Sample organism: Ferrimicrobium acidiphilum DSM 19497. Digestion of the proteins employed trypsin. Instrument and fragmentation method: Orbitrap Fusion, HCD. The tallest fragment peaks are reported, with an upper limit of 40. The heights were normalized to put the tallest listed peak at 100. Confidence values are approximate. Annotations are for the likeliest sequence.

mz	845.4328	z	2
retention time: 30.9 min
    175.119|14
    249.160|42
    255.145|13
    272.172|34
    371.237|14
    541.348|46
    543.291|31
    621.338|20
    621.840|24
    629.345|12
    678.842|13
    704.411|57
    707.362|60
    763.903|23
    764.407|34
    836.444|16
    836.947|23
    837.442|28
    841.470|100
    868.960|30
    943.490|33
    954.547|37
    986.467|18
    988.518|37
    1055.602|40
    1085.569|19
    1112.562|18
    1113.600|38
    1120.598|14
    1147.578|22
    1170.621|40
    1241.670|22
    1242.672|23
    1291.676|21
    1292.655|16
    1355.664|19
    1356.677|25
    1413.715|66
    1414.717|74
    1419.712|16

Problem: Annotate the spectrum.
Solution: 175.119 = y1, 249.160 = a2, 255.145 = y2-NH3, 272.172 = y2, 371.237 = y3, 541.348 = y5, 621.338 = y11++, 621.840 = y11++ isotope, 678.842 = y12++, 704.411 = y6, 707.362 = y13++, 763.903 = y14++, 764.407 = y14++ isotope, 841.470 = y7, 954.547 = y8, 986.467 = b9, 1055.602 = y9, 1170.621 = y10, 1241.670 = y11, 1242.672 = y11 isotope, 1356.677 = y12, 1413.715 = y13, 1414.717 = y13 isotope

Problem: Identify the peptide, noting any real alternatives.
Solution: YLGDADTIHYGLVPR (very strong)

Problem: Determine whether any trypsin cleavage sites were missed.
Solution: There are none.

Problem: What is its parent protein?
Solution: Magnesium-chelatase 38 kDa subunit (bchI1, A0A0D8FSZ9), residues 158 to 172.